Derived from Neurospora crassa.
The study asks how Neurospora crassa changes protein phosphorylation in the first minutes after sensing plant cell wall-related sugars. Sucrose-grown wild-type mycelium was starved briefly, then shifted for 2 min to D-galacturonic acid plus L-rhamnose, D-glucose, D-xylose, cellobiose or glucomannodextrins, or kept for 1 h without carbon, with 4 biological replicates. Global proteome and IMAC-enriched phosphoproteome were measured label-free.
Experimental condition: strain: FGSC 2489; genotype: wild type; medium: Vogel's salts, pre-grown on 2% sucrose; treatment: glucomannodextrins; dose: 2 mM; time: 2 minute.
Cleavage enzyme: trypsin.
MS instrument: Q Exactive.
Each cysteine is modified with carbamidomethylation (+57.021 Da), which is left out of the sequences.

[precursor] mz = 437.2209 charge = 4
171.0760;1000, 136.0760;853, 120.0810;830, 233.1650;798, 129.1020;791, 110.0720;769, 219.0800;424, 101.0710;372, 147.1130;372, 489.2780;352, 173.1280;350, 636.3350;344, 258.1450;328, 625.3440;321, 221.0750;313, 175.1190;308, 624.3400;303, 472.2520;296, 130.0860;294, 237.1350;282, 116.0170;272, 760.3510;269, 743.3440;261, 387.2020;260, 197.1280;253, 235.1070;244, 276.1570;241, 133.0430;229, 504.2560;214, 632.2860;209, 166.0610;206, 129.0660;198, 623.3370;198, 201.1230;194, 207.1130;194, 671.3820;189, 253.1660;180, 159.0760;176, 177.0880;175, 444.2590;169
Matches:
- IRDSCQIIQQYGHK - strong
Modified residues: only the fixed ones
Chemical formula: C74H120N24O23S
Calculated monoisotopic mass: 1744.8679 Da
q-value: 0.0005
Observed mass: 1744.854 Da
Matched peaks: immonium Q at 101.0710; immonium H at 110.0720; y1-H2O at 129.1020; y1-NH3 at 130.0860; immonium C(cam) at 133.0430; immonium Y at 136.0760; y1 at 147.1130; b2-NH3 at 253.1660; a4 at 444.2590; b4 at 472.2520; y4 at 504.2560; b5 at 632.2860; y6-NH3 at 743.3440; b6 at 760.3510